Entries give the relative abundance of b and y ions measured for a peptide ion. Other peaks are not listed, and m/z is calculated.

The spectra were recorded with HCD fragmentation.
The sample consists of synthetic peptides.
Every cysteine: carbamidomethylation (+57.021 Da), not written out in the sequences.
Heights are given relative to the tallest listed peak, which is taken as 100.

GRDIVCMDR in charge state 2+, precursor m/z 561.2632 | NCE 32
m/z=175.119; rel_int=100; assignment=y1
m/z=214.130; rel_int=10; assignment=b2
m/z=290.146; rel_int=3; assignment=y2
m/z=329.157; rel_int=18; assignment=b3
m/z=351.174; rel_int=3; assignment=b6++
m/z=421.186; rel_int=5; assignment=y3
m/z=442.241; rel_int=5; assignment=b4
m/z=532.752; rel_int=11; assignment=y8++
m/z=541.309; rel_int=20; assignment=b5
m/z=581.217; rel_int=25; assignment=y4
m/z=680.285; rel_int=31; assignment=y5
m/z=701.340; rel_int=13; assignment=b6
m/z=793.370; rel_int=23; assignment=y6
m/z=832.380; rel_int=7; assignment=b7
m/z=908.396; rel_int=36; assignment=y7
m/z=947.407; rel_int=61; assignment=b8

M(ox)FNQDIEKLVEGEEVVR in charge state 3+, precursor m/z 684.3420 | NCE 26
m/z=175.119; rel_int=14; assignment=y1
m/z=274.187; rel_int=7; assignment=y2
m/z=295.111; rel_int=21; assignment=b2
m/z=373.256; rel_int=2; assignment=y3
m/z=409.154; rel_int=5; assignment=b3
m/z=409.206; rel_int=2; assignment=y7++
m/z=502.298; rel_int=12; assignment=y4
m/z=511.734; rel_int=19; assignment=b8++
m/z=537.213; rel_int=2; assignment=b4
m/z=568.276; rel_int=40; assignment=b9++
m/z=579.330; rel_int=9; assignment=y10++
m/z=617.810; rel_int=12; assignment=b10++
m/z=631.341; rel_int=9; assignment=y5
m/z=643.851; rel_int=9; assignment=y11++
m/z=652.240; rel_int=7; assignment=b5
m/z=682.332; rel_int=7; assignment=b11++
m/z=688.362; rel_int=56; assignment=y6
m/z=700.393; rel_int=12; assignment=y12++
m/z=757.907; rel_int=19; assignment=y13++
m/z=765.324; rel_int=9; assignment=b6
m/z=817.405; rel_int=100; assignment=y7
m/z=821.936; rel_int=14; assignment=y14++
m/z=878.957; rel_int=67; assignment=y15++
m/z=894.366; rel_int=12; assignment=b7
m/z=916.473; rel_int=30; assignment=y8
m/z=952.492; rel_int=19; assignment=y16++
m/z=1022.461; rel_int=9; assignment=b8
m/z=1029.557; rel_int=12; assignment=y9
m/z=1135.545; rel_int=7; assignment=b9

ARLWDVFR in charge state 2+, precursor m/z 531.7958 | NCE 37
m/z=175.119; rel_int=54; assignment=y1
m/z=228.146; rel_int=14; assignment=b2
m/z=321.672; rel_int=2; assignment=b5++
m/z=322.187; rel_int=7; assignment=y2
m/z=341.230; rel_int=4; assignment=b3
m/z=421.256; rel_int=68; assignment=y3
m/z=496.277; rel_int=3; assignment=y7++
m/z=527.309; rel_int=5; assignment=b4
m/z=536.283; rel_int=23; assignment=y4
m/z=642.336; rel_int=100; assignment=b5
m/z=722.362; rel_int=33; assignment=y5
m/z=741.404; rel_int=25; assignment=b6
m/z=835.446; rel_int=34; assignment=y6
m/z=888.473; rel_int=8; assignment=b7

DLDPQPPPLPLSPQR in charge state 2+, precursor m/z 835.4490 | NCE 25
m/z=229.118; rel_int=1; assignment=b2
m/z=344.145; rel_int=5; assignment=b3
m/z=400.230; rel_int=4; assignment=y3
m/z=441.198; rel_int=4; assignment=b4
m/z=487.262; rel_int=3; assignment=y4
m/z=502.798; rel_int=3; assignment=y9++
m/z=551.324; rel_int=100; assignment=y10++
m/z=569.257; rel_int=16; assignment=b5
m/z=615.354; rel_int=1; assignment=y11++
m/z=663.880; rel_int=41; assignment=y12++
m/z=666.309; rel_int=5; assignment=b6
m/z=697.399; rel_int=13; assignment=y6
m/z=721.394; rel_int=8; assignment=y13++
m/z=907.536; rel_int=3; assignment=y8
m/z=973.499; rel_int=5; assignment=b9
m/z=1004.589; rel_int=13; assignment=y9
m/z=1101.641; rel_int=73; assignment=y10
m/z=1229.700; rel_int=2; assignment=y11
m/z=1326.753; rel_int=2; assignment=y12

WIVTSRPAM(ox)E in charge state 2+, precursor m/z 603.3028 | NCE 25
m/z=148.060; rel_int=2; assignment=y1
m/z=295.096; rel_int=5; assignment=y2
m/z=300.171; rel_int=95; assignment=b2
m/z=399.239; rel_int=14; assignment=b3
m/z=453.721; rel_int=3; assignment=y8++
m/z=463.186; rel_int=14; assignment=y4
m/z=500.287; rel_int=3; assignment=b4
m/z=529.776; rel_int=2; assignment=b9++
m/z=619.287; rel_int=4; assignment=y5
m/z=706.319; rel_int=12; assignment=y6
m/z=743.420; rel_int=7; assignment=b6
m/z=807.367; rel_int=41; assignment=y7
m/z=906.435; rel_int=100; assignment=y8
m/z=1019.519; rel_int=8; assignment=y9

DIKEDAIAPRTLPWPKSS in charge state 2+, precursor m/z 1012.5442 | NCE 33
m/z=229.118; rel_int=4; assignment=b2
m/z=321.177; rel_int=13; assignment=y3
m/z=357.213; rel_int=4; assignment=b3
m/z=418.230; rel_int=100; assignment=y4
m/z=486.256; rel_int=25; assignment=b4
m/z=601.283; rel_int=22; assignment=b5
m/z=604.309; rel_int=7; assignment=y5
m/z=662.367; rel_int=5; assignment=b12++
m/z=672.320; rel_int=14; assignment=b6
m/z=701.362; rel_int=18; assignment=y6
m/z=710.893; rel_int=4; assignment=b13++
m/z=712.406; rel_int=2; assignment=y13++
m/z=785.404; rel_int=11; assignment=b7
m/z=803.933; rel_int=5; assignment=b14++
m/z=814.446; rel_int=2; assignment=y7
m/z=834.441; rel_int=5; assignment=y15++
m/z=852.459; rel_int=6; assignment=b15++
m/z=856.441; rel_int=8; assignment=b8
m/z=898.489; rel_int=16; assignment=y16++
m/z=916.507; rel_int=8; assignment=b16++
m/z=955.031; rel_int=9; assignment=y17++
m/z=960.023; rel_int=13; assignment=b17++
m/z=1071.595; rel_int=3; assignment=y9
m/z=1109.595; rel_int=2; assignment=b10
m/z=1168.647; rel_int=50; assignment=y10
m/z=1210.643; rel_int=3; assignment=b11
m/z=1239.684; rel_int=44; assignment=y11
m/z=1323.727; rel_int=13; assignment=b12
m/z=1352.769; rel_int=15; assignment=y12
m/z=1423.806; rel_int=11; assignment=y13
m/z=1538.833; rel_int=4; assignment=y14
m/z=1606.859; rel_int=5; assignment=b14
m/z=1667.875; rel_int=2; assignment=y15

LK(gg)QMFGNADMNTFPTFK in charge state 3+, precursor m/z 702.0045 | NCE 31
m/z=147.113; rel_int=11; assignment=y1
m/z=294.181; rel_int=18; assignment=y2
m/z=356.229; rel_int=14; assignment=b2
m/z=381.702; rel_int=2; assignment=b5++
m/z=395.229; rel_int=9; assignment=y3
m/z=467.234; rel_int=5; assignment=b7++
m/z=484.288; rel_int=13; assignment=b3
m/z=492.282; rel_int=100; assignment=y4
m/z=502.753; rel_int=14; assignment=b8++
m/z=560.266; rel_int=4; assignment=b9++
m/z=615.328; rel_int=20; assignment=b4
m/z=625.786; rel_int=1; assignment=b10++
m/z=639.350; rel_int=29; assignment=y5
m/z=733.332; rel_int=3; assignment=b12++
m/z=740.398; rel_int=29; assignment=y6
m/z=762.397; rel_int=16; assignment=b5
m/z=819.418; rel_int=14; assignment=b6
m/z=854.441; rel_int=44; assignment=y7
m/z=933.461; rel_int=8; assignment=b7
m/z=985.481; rel_int=23; assignment=y8
m/z=1004.498; rel_int=3; assignment=b8
m/z=1100.508; rel_int=20; assignment=y9
m/z=1119.525; rel_int=9; assignment=b9
m/z=1171.545; rel_int=6; assignment=y10
m/z=1250.566; rel_int=2; assignment=b10
m/z=1342.610; rel_int=2; assignment=y12

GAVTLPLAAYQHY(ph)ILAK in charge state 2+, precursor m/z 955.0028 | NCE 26
m/z=147.113; rel_int=4; assignment=y1
m/z=218.150; rel_int=11; assignment=y2
m/z=228.134; rel_int=4; assignment=b3
m/z=329.182; rel_int=16; assignment=b4
m/z=331.234; rel_int=7; assignment=y3
m/z=442.266; rel_int=16; assignment=b5
m/z=539.319; rel_int=2; assignment=b6
m/z=629.305; rel_int=3; assignment=y10++
m/z=652.403; rel_int=2; assignment=b7
m/z=687.348; rel_int=2; assignment=y5
m/z=723.440; rel_int=3; assignment=b8
m/z=734.373; rel_int=92; assignment=y12++
m/z=789.889; rel_int=2; assignment=b14++
m/z=790.915; rel_int=25; assignment=y13++
m/z=824.407; rel_int=5; assignment=y6
m/z=841.439; rel_int=29; assignment=y14++
m/z=890.974; rel_int=12; assignment=y15++
m/z=952.465; rel_int=1; assignment=y7
m/z=1115.529; rel_int=11; assignment=y8
m/z=1186.566; rel_int=18; assignment=y9
m/z=1257.603; rel_int=13; assignment=y10
m/z=1370.687; rel_int=3; assignment=y11
m/z=1467.740; rel_int=100; assignment=y12
m/z=1578.772; rel_int=4; assignment=b14
m/z=1580.824; rel_int=2; assignment=y13
m/z=1691.856; rel_int=5; assignment=b15
m/z=1762.893; rel_int=1; assignment=b16

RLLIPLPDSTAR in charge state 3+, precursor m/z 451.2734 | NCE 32
m/z=175.119; rel_int=4; assignment=y1
m/z=297.210; rel_int=2; assignment=b5++
m/z=323.661; rel_int=20; assignment=y6++
m/z=347.204; rel_int=2; assignment=y3
m/z=383.277; rel_int=13; assignment=b3
m/z=434.236; rel_int=28; assignment=y4
m/z=496.361; rel_int=100; assignment=b4
m/z=549.263; rel_int=21; assignment=y5
m/z=593.413; rel_int=2; assignment=b5
m/z=646.315; rel_int=61; assignment=y6
m/z=706.497; rel_int=12; assignment=b6
m/z=759.400; rel_int=2; assignment=y7
m/z=856.452; rel_int=1; assignment=y8

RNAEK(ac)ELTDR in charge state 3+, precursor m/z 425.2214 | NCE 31
m/z=175.119; rel_int=51; assignment=y1
m/z=252.642; rel_int=2; assignment=y4++
m/z=271.151; rel_int=10; assignment=b2
m/z=290.146; rel_int=16; assignment=y2
m/z=321.172; rel_int=6; assignment=b5++
m/z=342.188; rel_int=25; assignment=b3
m/z=391.194; rel_int=90; assignment=y3
m/z=402.217; rel_int=3; assignment=y6++
m/z=471.231; rel_int=71; assignment=b4
m/z=504.278; rel_int=100; assignment=y4
m/z=633.320; rel_int=66; assignment=y5
m/z=641.337; rel_int=35; assignment=b5
m/z=770.379; rel_int=42; assignment=b6
m/z=803.426; rel_int=9; assignment=y6
m/z=883.463; rel_int=13; assignment=b7
m/z=984.511; rel_int=1; assignment=b8

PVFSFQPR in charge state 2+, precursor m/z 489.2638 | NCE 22
m/z=197.128; rel_int=45; assignment=b2
m/z=272.172; rel_int=4; assignment=y2
m/z=344.197; rel_int=9; assignment=b3
m/z=391.203; rel_int=2; assignment=y6++
m/z=400.230; rel_int=3; assignment=y3
m/z=431.229; rel_int=3; assignment=b4
m/z=547.299; rel_int=6; assignment=y4
m/z=634.331; rel_int=19; assignment=y5
m/z=706.356; rel_int=2; assignment=b6
m/z=781.399; rel_int=100; assignment=y6
m/z=880.468; rel_int=10; assignment=y7